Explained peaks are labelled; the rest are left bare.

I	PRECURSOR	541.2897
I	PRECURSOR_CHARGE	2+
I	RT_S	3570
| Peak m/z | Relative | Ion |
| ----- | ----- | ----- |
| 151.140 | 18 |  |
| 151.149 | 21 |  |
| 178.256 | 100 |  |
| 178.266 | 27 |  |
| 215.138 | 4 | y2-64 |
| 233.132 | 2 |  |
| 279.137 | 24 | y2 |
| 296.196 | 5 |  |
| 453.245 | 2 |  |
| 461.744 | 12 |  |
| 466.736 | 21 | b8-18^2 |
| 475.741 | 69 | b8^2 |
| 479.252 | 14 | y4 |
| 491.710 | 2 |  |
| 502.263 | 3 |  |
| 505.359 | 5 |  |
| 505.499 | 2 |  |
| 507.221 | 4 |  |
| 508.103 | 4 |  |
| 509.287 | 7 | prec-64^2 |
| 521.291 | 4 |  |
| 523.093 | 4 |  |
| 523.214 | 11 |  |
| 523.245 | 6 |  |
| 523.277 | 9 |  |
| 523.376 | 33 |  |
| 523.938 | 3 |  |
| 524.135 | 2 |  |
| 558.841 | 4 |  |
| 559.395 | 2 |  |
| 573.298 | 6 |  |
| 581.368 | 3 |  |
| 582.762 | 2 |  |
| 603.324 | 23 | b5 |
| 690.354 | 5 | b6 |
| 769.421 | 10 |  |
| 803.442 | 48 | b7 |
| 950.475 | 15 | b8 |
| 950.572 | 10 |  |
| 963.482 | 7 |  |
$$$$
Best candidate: RIFGESIM[Oxidation]I, probability 99%
Modifications: oxidation on M8; Theoretical neutral mass: 1080.5638 Da; Precursor error: +1.0 ppm; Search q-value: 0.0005; Species: Homo sapiens; Observed mass: 1080.565 Da

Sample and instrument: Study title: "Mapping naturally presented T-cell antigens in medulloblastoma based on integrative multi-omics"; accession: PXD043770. Derived from Homo sapiens. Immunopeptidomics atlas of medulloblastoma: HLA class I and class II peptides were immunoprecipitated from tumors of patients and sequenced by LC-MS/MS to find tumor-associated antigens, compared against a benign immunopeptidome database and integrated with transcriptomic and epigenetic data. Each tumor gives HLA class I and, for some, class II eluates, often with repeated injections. Sample details: material: brain tumor tissue; clinical group: medulloblastoma; extract: HLA class I immunoprecipitation (W6/32). These are peptides measured without any protease digest. Instrument used: Orbitrap Fusion Lumos. Fragmentation used: CID.